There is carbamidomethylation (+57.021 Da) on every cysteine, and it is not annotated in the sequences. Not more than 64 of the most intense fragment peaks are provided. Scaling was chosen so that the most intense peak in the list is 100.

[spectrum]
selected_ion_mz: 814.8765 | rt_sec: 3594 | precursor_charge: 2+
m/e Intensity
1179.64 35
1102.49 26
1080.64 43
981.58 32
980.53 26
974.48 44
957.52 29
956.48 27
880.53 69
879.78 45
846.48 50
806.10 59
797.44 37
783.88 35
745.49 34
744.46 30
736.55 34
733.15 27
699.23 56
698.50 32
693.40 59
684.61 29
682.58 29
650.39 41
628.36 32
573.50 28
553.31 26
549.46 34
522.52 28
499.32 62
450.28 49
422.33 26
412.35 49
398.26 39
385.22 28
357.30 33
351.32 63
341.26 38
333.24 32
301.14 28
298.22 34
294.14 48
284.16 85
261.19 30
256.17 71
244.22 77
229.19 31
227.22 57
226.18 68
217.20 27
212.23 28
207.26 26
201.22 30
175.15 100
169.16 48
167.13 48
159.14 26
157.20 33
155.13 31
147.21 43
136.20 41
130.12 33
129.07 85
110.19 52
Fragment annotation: y(1) +K 147.21; y(2) +N 261.19; y(3) +H 398.26; y(4) +T 499.32; y(5) +E 628.36; y(7) +FA 846.48; y(8) +Q 974.48; y(9) +Q 1102.49; y(11)²⁺ +PW 693.40; b(2) +[Acetyl]-SN 244.22; b(3) +P 341.26; y(8)-H2O 956.48; y(8)-NH3 957.52; b(2)-H2O 226.18; prec-H2O²⁺ 806.10; Imm-H 110.19; Imm-W 159.14
Candidates, best first:
* [Acetyl]-SNPWQQFAETHNK (prob. 85%)
* other (prob. 15%)
Calculated monoisotopic mass: 1627.7379 Da
Error: +0.3 ppm
Intensity explained: 29%
Bond coverage: 10 of 12

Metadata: Enzymatic digestion was performed using trypsin. Instrument used: Orbitrap Fusion Lumos. Fragment masses are of low resolution, good to about 0.5 m/z.